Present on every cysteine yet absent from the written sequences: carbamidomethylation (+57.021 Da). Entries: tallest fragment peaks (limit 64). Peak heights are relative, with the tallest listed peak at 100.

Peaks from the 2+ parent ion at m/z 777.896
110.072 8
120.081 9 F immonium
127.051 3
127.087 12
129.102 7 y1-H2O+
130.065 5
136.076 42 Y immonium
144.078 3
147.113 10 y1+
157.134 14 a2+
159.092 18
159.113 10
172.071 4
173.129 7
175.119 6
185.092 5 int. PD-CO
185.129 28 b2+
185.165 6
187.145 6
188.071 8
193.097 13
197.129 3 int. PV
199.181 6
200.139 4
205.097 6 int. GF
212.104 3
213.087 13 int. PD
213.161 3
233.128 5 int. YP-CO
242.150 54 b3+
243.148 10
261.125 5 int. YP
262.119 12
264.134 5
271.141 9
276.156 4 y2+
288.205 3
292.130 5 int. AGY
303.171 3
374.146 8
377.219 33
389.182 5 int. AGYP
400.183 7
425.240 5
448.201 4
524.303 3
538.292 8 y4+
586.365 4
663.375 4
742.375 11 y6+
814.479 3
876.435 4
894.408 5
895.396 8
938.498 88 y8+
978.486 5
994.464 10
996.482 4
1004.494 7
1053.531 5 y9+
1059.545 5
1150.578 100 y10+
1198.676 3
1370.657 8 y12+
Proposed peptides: {"IAGYPDPVGFYVEK": 0.99}
Formula: C75H107N15O21; Calculated monoisotopic mass: 1553.7766 Da; Explained intensity: 60%; Bonds covered: 9 of 13; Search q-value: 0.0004; Source protein: Phosphoenolpyruvate synthase (ppsA, Q02KR1); Protein's organism: Pseudomonas aeruginosa; Order taken from the database: I1-A2, P7-V8, G9-F10, Y11-V12

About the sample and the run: Sample: Pseudomonas aeruginosa BWHPSA046. Recorded for this sample: strain: PAO1; material: total cell lysate; extract: streptavidin enrichment of desthiobiotin-clicked proteins. The protease used was trypsin. Instrument used: Q Exactive Plus. Where isotope peaks gave a fragment's charge, it was converted to its singly charged m/z.